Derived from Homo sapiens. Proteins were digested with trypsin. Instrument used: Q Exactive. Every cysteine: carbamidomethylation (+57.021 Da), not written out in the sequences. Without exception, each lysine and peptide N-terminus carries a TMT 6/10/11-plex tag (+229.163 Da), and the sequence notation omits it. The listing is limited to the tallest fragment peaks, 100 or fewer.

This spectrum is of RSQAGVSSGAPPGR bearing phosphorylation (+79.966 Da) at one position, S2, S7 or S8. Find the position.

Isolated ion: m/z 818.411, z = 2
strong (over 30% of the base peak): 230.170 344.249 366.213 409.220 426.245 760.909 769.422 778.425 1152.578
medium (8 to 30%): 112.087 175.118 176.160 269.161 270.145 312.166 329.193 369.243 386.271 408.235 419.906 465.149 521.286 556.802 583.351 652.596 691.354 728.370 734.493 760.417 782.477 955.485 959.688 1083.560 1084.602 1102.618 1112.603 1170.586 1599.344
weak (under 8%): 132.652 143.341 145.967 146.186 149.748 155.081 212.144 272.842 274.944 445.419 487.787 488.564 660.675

The site turns out to be S2: RS(ph)QAGVSSGAPPGR. Ion evidence (y8 at 728.370, y11 at 955.485 and y12 at 1083.560) fits S2, not S7. Supporting ion data: y8 at 728.370, y11 at 955.485 and y12 at 1083.560. Fit: S2, not S8.

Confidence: secure
Ion assignments:
ion	m/z
Imm-R-NH3	112.087
PG internal	155.081
y1	175.118
whole tag	230.170
y3-NH3	312.166
y3	329.193
b1	386.271
y4-H2O	408.235
y4-NH3	409.220
y4	426.245
b9-H3PO4 2+	521.286
b10-H3PO4 2+	556.802
b3-H3PO4	583.351
y8	728.370
prec-H3PO4 2+	769.422
y11	955.485
y12	1083.560
b10-H3PO4	1112.603
y13-H3PO4	1152.578